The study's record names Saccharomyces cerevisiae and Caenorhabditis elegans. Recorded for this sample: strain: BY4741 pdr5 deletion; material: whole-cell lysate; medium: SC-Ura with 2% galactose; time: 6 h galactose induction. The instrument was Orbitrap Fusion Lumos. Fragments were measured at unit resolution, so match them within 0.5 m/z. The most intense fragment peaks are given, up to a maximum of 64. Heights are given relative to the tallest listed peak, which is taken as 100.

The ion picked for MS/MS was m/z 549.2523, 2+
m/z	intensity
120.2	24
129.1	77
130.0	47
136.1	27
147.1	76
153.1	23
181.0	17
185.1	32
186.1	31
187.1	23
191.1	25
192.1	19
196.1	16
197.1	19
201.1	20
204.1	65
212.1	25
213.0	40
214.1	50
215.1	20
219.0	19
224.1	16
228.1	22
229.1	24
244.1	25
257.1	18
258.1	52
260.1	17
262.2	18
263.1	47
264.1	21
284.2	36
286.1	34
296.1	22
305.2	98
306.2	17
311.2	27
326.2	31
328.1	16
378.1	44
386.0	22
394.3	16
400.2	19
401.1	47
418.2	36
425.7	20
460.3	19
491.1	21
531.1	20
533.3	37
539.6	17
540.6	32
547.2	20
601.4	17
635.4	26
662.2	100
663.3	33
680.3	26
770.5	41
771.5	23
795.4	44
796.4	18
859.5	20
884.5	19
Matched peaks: 120.2 F immonium, 129.1 y1-18, 147.1 y1, 204.1 y2, 305.2 y3, 400.2 b3-18, 401.1 b3-17, 418.2 b3 or y4, 533.3 y5, 540.6 precursor-18(2+), 547.2 b4-18, 662.2 b5-18, 663.3 b5-18 M+1, 680.3 y6
Rank 1: QC(+57.02)EFDITGK
Assignment confidence: high, 99%
Could also be: none close
Formula: C46H72N12O17S; Theoretical neutral mass: 1096.4859 Da; Error: +3.8 ppm; Explained intensity: 35%; Order not fixed by the main ion series: Q1-E3, D5-I6